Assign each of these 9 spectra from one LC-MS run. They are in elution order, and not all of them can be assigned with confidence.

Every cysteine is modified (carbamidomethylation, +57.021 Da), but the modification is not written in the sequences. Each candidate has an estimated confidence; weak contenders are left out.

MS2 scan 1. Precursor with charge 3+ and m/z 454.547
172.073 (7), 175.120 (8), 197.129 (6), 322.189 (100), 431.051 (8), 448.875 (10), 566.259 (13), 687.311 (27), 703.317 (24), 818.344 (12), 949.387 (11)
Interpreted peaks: 322.189 = y2; 703.317 = y5; 566.259 = y4; 818.344 = y6; 949.387 = y7; 448.875 = parent-NH3^3+; 175.120 = y1; 172.073 = int NG
Possible identities:
1. KNGLMDHEDFR	99%

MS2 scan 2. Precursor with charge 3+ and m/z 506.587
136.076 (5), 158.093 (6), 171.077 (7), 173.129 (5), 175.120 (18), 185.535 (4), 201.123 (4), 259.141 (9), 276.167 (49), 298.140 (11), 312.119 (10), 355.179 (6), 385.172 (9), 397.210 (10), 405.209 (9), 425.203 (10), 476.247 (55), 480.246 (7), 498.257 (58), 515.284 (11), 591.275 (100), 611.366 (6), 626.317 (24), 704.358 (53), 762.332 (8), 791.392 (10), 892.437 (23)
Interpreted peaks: none made
Possible identities: no reliable match

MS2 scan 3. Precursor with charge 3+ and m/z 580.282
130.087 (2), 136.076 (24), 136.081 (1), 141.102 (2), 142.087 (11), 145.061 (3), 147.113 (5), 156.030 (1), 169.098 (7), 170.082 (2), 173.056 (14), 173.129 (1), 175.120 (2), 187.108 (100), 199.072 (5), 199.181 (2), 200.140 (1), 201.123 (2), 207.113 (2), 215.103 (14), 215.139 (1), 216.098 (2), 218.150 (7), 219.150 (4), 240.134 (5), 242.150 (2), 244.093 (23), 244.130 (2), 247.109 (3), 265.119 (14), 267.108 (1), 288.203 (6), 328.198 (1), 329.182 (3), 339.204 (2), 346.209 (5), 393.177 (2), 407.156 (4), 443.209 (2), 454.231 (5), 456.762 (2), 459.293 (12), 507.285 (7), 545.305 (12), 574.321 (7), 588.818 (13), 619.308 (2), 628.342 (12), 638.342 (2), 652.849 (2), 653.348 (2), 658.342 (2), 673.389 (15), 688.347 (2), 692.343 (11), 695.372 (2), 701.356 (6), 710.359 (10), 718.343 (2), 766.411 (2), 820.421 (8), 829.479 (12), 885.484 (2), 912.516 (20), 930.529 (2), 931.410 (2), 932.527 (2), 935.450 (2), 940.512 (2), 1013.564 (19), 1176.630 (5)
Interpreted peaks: none made
Possible identities: no peptide assigned

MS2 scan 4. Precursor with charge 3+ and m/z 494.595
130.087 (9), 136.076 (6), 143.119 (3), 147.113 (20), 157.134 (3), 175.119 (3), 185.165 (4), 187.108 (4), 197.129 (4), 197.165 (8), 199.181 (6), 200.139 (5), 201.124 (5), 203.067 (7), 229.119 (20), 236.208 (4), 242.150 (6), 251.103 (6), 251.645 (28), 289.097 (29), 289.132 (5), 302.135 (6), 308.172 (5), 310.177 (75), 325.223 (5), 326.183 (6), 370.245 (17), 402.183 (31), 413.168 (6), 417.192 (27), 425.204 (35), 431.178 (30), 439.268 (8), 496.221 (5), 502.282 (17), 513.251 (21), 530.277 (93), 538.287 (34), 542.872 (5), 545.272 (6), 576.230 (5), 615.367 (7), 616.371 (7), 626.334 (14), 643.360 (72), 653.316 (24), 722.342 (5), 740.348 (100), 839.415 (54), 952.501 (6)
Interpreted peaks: 740.348 = y6; 530.277 = b4; 310.177 = y2; 643.360 = b5; 839.415 = y7; 425.204 = y3; 538.287 = y4; 402.183 = int CQI; 431.178 = int SDID; 289.097 = int CQ; 417.192 = b3; 653.316 = y5; 513.251 = b4-NH3; 229.119 = int DI; 147.113 = y1; 502.282 = a4; 626.334 = b5-NH3; 130.087 = y1-NH3; 203.067 = int SD; 615.367 = a5; 302.135 = int VSD; 952.501 = y8; 136.076 = Y immonium; 242.150 = int QI; 722.342 = y6-H2O; 289.132 = b2; 201.124 = int DI-CO; 187.108 = int VS
Possible identities:
1. KCQILVSDIDYK	99%

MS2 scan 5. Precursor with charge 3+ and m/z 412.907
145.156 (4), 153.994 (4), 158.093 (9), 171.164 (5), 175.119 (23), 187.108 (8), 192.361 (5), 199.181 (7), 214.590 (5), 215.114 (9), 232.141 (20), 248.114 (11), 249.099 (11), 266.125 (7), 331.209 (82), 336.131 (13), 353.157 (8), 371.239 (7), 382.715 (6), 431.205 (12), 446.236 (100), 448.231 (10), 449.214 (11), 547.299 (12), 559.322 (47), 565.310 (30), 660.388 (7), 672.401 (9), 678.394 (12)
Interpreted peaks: 446.236 = y4; 331.209 = y3; 559.322 = y5; 565.310 = b5; 175.119 = y1; 232.141 = y2; 336.131 = b3-NH3; 678.394 = b6; 547.299 = b5-H2O; 449.214 = b4-NH3; 249.099 = b2-NH3; 248.114 = b2-H2O; 448.231 = b4-H2O; 158.093 = y1-NH3; 672.401 = y6; 215.114 = y2-NH3; 353.157 = b3; 660.388 = b6-H2O; 266.125 = b2
Possible identities:
1. QHSLVLLDVGR	99%

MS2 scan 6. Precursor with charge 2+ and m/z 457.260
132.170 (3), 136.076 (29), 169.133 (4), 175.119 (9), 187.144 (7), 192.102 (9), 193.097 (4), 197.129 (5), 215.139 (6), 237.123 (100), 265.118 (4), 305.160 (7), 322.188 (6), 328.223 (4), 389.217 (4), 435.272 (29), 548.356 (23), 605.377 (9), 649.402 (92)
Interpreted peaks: 237.123 = a2; 649.402 = y5; 136.076 = Y immonium; 435.272 = y3; 548.356 = y4; 175.119 = y1; 305.160 = y2-NH3; 187.144 = int TL-CO; 215.139 = int TL; 322.188 = y2; 197.129 = int TL-H2O; 328.223 = int TLI; 265.118 = b2
Possible identities:
1. TYTLIFR	99%

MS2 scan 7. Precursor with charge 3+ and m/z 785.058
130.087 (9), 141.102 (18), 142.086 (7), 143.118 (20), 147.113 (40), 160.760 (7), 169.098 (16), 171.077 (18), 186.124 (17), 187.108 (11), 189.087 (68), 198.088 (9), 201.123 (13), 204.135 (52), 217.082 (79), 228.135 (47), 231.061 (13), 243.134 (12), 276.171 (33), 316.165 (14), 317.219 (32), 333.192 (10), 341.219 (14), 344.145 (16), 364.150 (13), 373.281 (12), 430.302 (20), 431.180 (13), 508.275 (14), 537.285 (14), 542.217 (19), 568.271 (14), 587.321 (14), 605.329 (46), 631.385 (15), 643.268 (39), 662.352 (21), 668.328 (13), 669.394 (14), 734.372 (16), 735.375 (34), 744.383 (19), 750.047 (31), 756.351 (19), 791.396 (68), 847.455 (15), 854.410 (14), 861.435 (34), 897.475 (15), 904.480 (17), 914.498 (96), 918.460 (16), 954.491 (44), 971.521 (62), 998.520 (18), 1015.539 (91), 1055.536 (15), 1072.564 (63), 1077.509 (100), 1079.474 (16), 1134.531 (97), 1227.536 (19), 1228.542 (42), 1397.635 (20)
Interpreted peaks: none made
Possible identities: no reliable match

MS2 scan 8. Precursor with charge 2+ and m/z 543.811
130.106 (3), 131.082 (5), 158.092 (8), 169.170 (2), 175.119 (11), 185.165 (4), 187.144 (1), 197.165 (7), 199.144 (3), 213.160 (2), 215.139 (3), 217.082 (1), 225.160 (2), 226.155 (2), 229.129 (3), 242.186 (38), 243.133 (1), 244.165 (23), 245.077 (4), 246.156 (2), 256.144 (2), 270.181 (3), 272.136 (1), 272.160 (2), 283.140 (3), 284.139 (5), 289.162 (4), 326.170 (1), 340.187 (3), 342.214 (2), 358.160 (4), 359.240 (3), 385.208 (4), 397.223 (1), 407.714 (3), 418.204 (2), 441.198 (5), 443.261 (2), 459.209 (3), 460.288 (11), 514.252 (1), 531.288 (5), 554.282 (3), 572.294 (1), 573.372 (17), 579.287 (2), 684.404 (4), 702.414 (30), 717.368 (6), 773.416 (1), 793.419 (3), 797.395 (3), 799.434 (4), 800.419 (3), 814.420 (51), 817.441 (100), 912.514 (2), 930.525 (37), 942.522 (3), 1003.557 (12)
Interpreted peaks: none made
Possible identities: no peptide assigned

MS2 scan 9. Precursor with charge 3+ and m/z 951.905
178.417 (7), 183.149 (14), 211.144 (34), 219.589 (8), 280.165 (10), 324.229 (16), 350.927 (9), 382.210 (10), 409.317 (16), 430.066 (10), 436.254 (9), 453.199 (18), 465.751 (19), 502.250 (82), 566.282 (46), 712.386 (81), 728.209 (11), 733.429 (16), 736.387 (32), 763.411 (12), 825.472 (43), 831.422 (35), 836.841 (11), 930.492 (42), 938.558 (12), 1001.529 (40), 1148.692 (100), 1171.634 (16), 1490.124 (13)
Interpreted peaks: none made
Possible identities: unidentified

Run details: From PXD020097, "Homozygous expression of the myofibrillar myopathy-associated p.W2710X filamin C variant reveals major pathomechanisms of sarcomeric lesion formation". Taxon: Mus musculus. Recorded for this sample: material: soleus muscle fiber sarcoplasm, laser-microdissected; extract: tryptic digest. The protein sample was treated with trypsin for digestion. Spectra from Q Exactive.